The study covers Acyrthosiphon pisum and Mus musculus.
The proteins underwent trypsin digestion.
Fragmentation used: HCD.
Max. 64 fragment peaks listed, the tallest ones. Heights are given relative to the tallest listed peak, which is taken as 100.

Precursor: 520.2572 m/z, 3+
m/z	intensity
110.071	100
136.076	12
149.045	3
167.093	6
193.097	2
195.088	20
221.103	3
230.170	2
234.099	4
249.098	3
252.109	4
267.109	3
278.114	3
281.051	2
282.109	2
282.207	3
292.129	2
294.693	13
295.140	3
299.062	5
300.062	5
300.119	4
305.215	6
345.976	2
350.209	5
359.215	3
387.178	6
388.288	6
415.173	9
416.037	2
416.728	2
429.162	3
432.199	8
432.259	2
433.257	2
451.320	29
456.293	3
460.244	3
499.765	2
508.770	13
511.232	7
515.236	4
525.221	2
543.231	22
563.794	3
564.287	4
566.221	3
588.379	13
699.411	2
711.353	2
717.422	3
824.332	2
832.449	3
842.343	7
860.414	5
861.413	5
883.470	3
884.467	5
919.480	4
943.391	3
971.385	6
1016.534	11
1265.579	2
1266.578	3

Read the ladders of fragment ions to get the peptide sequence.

For precursor m/z 520.2572 and charge 3+: neutral mass 1557.750 Da.

From a start of water plus a proton (19.018), the y ions read from the C-terminal end:
y1 451.320: +432.302 = K(+304.21)
y2 588.379: +137.059 = H
y3 717.422: +129.043 = E
y4 832.449: +115.027 = D
y5 919.480: +87.031 = S
y6 1016.534: +97.054 = P
From the last y ion up to MH+: 542.22 = a gap of unknown composition

b ladder (N-terminus first), start = proton (1.007):
b2 195.088: +194.081 = possibly G + H (order not shown)
b3 252.109: +57.021 = G
b4 415.173: +163.064 = Y
b5 543.231: +128.058 = Q
b? 842.343: +299.112 = a gap of unknown composition
b? 971.385: +129.042 = E
From the final b ion to the full peptide (MH+, water subtracted): 569.36 = possibly H + K(+304.21) (order not shown)

Partial sequence: [194.081]GYQPSDEHK(tmtpro).

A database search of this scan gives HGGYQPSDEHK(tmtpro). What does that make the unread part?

The gap of 194.081 is HG, calculated 194.080.
Peptide mass: 1557.750 Da (calculated).

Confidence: confident
Fragment assignments: 110.071 (immonium H), 136.076 (immonium Y), 167.093 (a2), 195.088 (b2), 234.099 (b3-18), 249.098 (internal EH-18), 252.109 (b3), 267.109 (internal EH), 278.114 (internal GGY), 282.109 (internal PSD-18), 292.129 (internal YQ), 294.693 (y2^2+), 300.119 (internal PSD), 305.215 (whole tag), 350.209 (y3-18^2+), 359.215 (y3^2+), 387.178 (a4), 415.173 (b4), 416.728 (y4^2+), 429.162 (internal PSDE), 451.320 (y1), 460.244 (y5^2+), 499.765 (y6-18^2+), 508.770 (y6^2+), 515.236 (a5), 525.221 (b5-18), 543.231 (b5), 563.794 (y7-18^2+), 564.287 (y7-17^2+), 566.221 (internal PSDEH), 588.379 (y2), 699.411 (y3-18), 711.353 (y10^2+), 717.422 (y3), 824.332 (b8-18), 832.449 (y4), 842.343 (b8), 919.480 (y5), 943.391 (a9), 971.385 (b9), 1016.534 (y6)